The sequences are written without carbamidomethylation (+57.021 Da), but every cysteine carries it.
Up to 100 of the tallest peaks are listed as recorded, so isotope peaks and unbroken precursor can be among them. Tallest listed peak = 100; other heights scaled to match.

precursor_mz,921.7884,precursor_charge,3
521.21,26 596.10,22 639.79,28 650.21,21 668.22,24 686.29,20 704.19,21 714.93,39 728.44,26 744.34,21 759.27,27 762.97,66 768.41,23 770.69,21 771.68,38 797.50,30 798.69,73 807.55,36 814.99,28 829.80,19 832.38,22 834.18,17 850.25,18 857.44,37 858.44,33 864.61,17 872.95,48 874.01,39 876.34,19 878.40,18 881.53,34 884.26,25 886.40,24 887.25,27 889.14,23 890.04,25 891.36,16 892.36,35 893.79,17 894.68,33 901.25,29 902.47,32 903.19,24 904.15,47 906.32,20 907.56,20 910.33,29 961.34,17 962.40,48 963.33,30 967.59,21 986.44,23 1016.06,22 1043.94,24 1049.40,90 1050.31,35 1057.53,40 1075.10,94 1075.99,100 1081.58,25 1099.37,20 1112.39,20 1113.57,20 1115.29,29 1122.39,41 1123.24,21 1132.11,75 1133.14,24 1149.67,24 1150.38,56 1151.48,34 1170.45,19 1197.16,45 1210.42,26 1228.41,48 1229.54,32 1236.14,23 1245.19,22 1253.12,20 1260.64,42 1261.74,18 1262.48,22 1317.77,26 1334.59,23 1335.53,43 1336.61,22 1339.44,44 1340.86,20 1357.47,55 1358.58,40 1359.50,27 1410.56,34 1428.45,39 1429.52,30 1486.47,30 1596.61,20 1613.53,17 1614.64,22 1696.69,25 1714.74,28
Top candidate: ELEEISERLEEAGGATSAQIEMN[Deamidated]KK
Reliability: 0.85
Could also be: anything else (confidence 0.15)
Modifications: deamidation on N23
Mass error: +5.6 ppm
Intensity explained: 46%
Backbone bonds with an ion: 18 of 24
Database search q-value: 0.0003
Order not fixed by the main ion series: L2-E4, S6-E7, Q19-I20, M22-N23
Fragment annotation: 521.21 (y4); 596.10 (b5-H2O); 639.79 (y12 2+); 650.21 (y5); 668.22 (y13 2+); 704.19 (y14 2+); 714.93 (b12 2+); 768.41 (y15 2+); 771.68 (b14 2+); 807.55 (b15 2+); 891.36 (y7); 892.36 (b17-H2O 2+); 901.25 (b17 2+); 962.40 (y8); 963.33 (y8 iso1); 967.59 (y18 2+); 986.44 (b8); 1049.40 (y9); 1050.31 (y9 iso1); 1057.53 (b20 2+); 1075.99 (y20 2+); 1099.37 (b9); 1122.39 (b21 2+); 1132.11 (y21 2+); 1150.38 (y10); 1151.48 (y10 iso1); 1210.42 (b10-H2O); 1228.41 (b10); 1229.54 (b10 iso1); 1245.19 (b23 2+); 1317.77 (y24 2+); 1335.53 (y13); 1336.61 (y13 iso1); 1339.44 (b11-H2O); 1357.47 (b11); 1358.58 (b11 iso1); 1428.45 (b12); 1429.52 (b12 iso1); 1613.53 (b15); 1714.74 (b16)

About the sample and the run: Peptides were generated by digestion with trypsin. How were the ions fragmented? By CID. The fragment scans are low resolution (about ±0.5 m/z).